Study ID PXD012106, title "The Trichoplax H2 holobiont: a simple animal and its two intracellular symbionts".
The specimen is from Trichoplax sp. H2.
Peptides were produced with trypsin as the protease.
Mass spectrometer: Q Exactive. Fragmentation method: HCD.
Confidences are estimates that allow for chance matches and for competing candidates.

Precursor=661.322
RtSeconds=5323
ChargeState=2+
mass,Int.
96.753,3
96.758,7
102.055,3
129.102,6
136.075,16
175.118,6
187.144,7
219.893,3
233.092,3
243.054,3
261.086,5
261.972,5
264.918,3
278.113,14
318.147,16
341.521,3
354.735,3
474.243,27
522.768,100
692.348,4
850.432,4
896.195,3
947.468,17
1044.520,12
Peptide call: YNPPSATDTVTR (probable)
PTMs: none
Elemental formula: C56H88N16O21
Calculated mass: 1320.6310 Da
Share of listed intensity explained: 76%
From protein: Nuclear pore complex protein Nup98-Nup96 (TRIADDRAFT_56476, B3RY89)
Observed mass: 1320.629 Da
Order taken from the database: Y1-N2, S5-A6, T7-T11
Annotated peaks: 136.075 is immonium Y; 175.118 is y1; 261.086 is b2-NH3; 278.113 is b2; 474.243 is y9++; 522.768 is y10++; 692.348 is y6; 850.432 is y8; 947.468 is y9; 1044.520 is y10